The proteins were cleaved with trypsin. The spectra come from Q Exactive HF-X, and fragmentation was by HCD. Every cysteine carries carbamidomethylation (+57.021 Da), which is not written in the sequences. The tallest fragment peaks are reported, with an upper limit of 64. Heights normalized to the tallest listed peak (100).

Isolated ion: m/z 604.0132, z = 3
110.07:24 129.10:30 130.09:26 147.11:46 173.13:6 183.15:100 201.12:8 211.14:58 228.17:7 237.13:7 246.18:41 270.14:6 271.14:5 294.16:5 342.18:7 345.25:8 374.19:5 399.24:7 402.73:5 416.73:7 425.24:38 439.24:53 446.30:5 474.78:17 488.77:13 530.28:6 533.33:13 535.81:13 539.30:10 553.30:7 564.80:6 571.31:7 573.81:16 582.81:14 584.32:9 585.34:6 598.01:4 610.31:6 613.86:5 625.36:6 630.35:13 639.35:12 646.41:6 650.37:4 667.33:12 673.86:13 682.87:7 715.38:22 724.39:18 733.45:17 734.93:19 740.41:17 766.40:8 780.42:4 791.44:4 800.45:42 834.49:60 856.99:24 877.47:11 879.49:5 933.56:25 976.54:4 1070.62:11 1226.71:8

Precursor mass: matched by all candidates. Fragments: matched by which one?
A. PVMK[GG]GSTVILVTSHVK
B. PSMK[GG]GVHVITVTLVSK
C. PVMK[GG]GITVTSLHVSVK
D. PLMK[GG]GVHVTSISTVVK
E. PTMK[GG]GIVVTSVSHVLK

PLMK[GG]GVHVTSISTVVK, option D.

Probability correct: 99%
Ions assigned: {"imm(H)": 110.07, "y1-H2O": 129.10, "y1-NH3": 130.09, "y1": 147.11, "y3(2+)": 173.13, "a2": 183.15, "internal VT": 201.12, "b2": 211.14, "y2-H2O": 228.17, "internal VH": 237.13, "y2": 246.18, "internal GVH": 294.16, "b3": 342.18, "y3": 345.25, "internal MK[GG]": 374.19, "internal K[GG]GV": 399.24, "b7(2+)": 439.24, "y4": 446.30, "b8(2+)": 488.77, "internal MK[GG]GV": 530.28, "y5": 533.33, "y10(2+)": 535.81, "b9(2+)": 539.30, "b10-H2O(2+)": 573.81, "b10(2+)": 582.81, "b4": 584.32, "precursor-H2O(3+)": 598.01, "y12(2+)": 613.86, "b11-H2O(2+)": 630.35, "b11(2+)": 639.35, "y6": 646.41, "b12-H2O(2+)": 673.86, "b12(2+)": 682.87, "b13-H2O(2+)": 724.39, "y7": 733.45, "y13(2+)": 734.93, "b6": 740.41, "y14-H2O(2+)": 791.44, "y14(2+)": 800.45, "y8": 834.49, "y15(2+)": 856.99, "b7": 877.47, "y9": 933.56, "b8": 976.54, "y10": 1070.62, "y12": 1226.71}